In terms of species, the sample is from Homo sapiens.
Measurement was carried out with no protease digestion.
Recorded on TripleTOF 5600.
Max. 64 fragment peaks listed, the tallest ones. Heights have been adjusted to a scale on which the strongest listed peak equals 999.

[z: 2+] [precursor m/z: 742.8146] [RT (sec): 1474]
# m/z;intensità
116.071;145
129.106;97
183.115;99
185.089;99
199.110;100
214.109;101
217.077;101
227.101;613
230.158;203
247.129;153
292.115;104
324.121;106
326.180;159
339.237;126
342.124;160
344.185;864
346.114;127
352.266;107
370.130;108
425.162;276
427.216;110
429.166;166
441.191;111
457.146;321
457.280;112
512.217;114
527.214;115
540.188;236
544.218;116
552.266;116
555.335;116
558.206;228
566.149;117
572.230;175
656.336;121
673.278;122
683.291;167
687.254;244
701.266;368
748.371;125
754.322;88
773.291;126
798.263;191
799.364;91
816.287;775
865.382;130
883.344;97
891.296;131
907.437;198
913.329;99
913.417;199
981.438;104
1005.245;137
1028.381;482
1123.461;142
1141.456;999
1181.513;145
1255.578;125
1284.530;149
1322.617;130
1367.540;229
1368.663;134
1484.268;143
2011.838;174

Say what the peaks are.
247.129 y_2, 344.185 y_3, 457.280 y_4, 342.124 b_3, 429.166 b_4, 558.206 b_5, 687.254 b_6, 816.287 b_7, 913.329 b_8, 1028.381 b_9, 1141.456 b_10, 1367.540 b_12, 326.180 y_3-H2O, 324.121 b_3-H2O, 540.188 b_5-H2O, 798.263 b_7-H2O, 1123.461 b_10-H2O, 185.089 a_2, 199.110 int(PE-CO), 227.101 int(PE), 552.266 int(PDLPE), 572.230 int(PESEE), 701.266 int(PESEEE)

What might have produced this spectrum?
{"DPESEEEPDLPEV": "very high, 99%"}

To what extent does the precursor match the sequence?
Against the calculated m/z of 742.8174, the error is -3.7 ppm.